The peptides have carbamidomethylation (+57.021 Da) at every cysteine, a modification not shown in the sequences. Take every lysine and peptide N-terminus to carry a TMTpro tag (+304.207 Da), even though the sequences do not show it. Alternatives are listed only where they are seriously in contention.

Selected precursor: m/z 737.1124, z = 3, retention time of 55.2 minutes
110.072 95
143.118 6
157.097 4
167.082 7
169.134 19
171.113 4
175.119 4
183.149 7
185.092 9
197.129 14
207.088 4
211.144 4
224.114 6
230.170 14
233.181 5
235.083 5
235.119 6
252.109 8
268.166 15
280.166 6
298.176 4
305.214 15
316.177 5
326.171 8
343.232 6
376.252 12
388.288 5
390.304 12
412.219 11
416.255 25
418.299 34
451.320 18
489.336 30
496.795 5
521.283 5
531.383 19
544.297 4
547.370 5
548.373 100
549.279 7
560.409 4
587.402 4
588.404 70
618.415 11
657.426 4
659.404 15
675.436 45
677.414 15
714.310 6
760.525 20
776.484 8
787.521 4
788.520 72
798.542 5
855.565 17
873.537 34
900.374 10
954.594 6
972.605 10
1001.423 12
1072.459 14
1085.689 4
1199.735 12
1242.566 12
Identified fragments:
- 110.072: imm. H
- 143.118: int. GL-28
- 157.097: int. PS-28
- 167.082: int. PS-18
- 169.134: int. PV-28
- 171.113: int. GL
- 183.149: int. LP-28
- 185.092: int. PS
- 197.129: int. PV
- 211.144: int. LP
- 224.114: int. NH-28
- 235.119: int. HP
- 252.109: int. NH
- 268.166: int. GLP
- 280.166: int. LPS-18
- 298.176: int. LPS
- 305.214: tag ion
- 326.171: int. PVE
- 390.304: a1
- 412.219: int. PSLN
- 418.299: b1
- 451.320: y1
- 496.795: y6-18^2+
- 531.383: b2
- 548.373: y2
- 549.279: int. PSLNH
- 618.415: b3
- 657.426: b4-18
- 659.404: y3-18
- 675.436: b4
- 677.414: y3
- 760.525: a5
- 776.484: y4
- 788.520: b5
- 873.537: y5
- 954.594: b7-18
- 972.605: b7
- 1085.689: b8
- 1199.735: b9
Matches: {"LISGLPSLNHPVEPK": "almost certain"}
Theoretical neutral mass: 2208.3127 Da; Mass error: +1.2 ppm; Intensity explained: 71%; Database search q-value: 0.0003; Protein: N-alpha-acetyltransferase 25, NatB auxiliary subunit (NAA25, Q14CX7); Protein positions: 696-710; Species: Homo sapiens; Measured neutral mass: 2208.315 Da; Order not shown by the fragments: P6-S7

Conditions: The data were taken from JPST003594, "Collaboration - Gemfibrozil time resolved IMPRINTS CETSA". Organism: Homo sapiens. Experimental condition: strain: PC3; fraction: 18. Cleavage enzyme: trypsin. Fragmentation by HCD; spectra measured on Q Exactive.